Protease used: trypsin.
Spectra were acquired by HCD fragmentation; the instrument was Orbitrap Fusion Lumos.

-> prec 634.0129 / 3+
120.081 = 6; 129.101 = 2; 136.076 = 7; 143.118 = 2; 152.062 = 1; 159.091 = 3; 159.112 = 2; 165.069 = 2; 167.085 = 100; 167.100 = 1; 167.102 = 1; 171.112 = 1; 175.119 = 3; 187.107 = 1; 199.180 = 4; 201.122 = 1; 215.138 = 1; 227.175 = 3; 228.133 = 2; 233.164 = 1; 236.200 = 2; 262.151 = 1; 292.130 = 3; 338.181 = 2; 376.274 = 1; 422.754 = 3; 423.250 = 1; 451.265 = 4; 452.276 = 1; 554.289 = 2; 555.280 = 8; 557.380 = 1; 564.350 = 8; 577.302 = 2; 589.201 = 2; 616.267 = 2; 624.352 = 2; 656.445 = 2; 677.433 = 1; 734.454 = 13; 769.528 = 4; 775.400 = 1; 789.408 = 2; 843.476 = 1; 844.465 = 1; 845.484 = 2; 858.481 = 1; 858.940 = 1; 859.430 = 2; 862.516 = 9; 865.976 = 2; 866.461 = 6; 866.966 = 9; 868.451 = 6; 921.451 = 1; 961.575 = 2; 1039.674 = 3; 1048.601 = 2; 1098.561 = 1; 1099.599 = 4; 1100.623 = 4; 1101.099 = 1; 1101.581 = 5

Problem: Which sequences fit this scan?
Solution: GLYQGFSVSVQGIIIYR
Est. probability: 0.99

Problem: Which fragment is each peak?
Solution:
- 175.119: y1
- 338.181: y2
- 451.265: y3
- 564.350: y4
- 677.433: y5
- 734.454: y6
- 862.516: y7
- 961.575: y8
- 1048.601: y9
- 171.112: b2
- 845.484: y7-NH3
- 423.250: y7-NH3^2
- 921.451: b9-H2O
- 143.118: a2
- 292.130: internal-GFS
- 120.081: imm. F
- 136.076: imm. Y

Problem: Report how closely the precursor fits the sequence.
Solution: Expected m/z 634.0158; deviation -4.5 ppm.

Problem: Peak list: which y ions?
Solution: y1, y2, y3, y4, y5, y6, y7, y8 and y9.